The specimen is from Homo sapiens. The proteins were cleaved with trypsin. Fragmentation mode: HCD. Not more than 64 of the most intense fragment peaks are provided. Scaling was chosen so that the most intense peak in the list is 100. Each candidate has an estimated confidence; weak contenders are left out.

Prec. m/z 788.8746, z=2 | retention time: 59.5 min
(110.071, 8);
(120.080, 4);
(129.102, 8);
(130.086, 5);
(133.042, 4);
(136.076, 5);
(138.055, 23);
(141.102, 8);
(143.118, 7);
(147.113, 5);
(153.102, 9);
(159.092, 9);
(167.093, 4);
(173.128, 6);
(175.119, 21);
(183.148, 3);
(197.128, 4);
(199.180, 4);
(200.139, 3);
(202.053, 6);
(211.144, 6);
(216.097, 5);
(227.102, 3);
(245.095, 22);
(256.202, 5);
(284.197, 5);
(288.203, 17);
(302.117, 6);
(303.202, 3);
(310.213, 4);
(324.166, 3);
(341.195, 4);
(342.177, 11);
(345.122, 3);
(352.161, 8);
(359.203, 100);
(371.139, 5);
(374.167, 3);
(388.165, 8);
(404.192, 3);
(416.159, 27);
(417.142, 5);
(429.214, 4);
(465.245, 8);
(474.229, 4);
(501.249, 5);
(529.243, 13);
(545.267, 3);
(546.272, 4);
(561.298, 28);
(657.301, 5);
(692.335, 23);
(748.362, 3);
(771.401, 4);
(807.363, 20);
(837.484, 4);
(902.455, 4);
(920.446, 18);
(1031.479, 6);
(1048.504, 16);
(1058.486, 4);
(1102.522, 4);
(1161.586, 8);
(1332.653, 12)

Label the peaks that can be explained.
359.20,y3
416.16,b4
692.34,y6
245.10,b2
175.12,y1
807.36,y7
920.45,y8
1048.50,y9
529.24,b5
1332.65,y12
342.18,y3-NH3
388.17,a4
1161.59,y10
302.12,b3
1031.48,y9-NH3
657.30,b6
501.25,a5
474.23,y4
120.08,immonium F
341.20,y3-H2O
545.27,y5

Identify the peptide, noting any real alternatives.
1) [Acetyl]-AMGNLQIDFADPSR (firm, 99%)

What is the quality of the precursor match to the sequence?
We calculate m/z 788.8748, so the error is -0.3 ppm.

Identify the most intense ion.
The peak at m/z 359.203 comes from y3, that is, the last 3 residues (PSR), charge 1+.

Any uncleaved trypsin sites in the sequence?
No missed sites.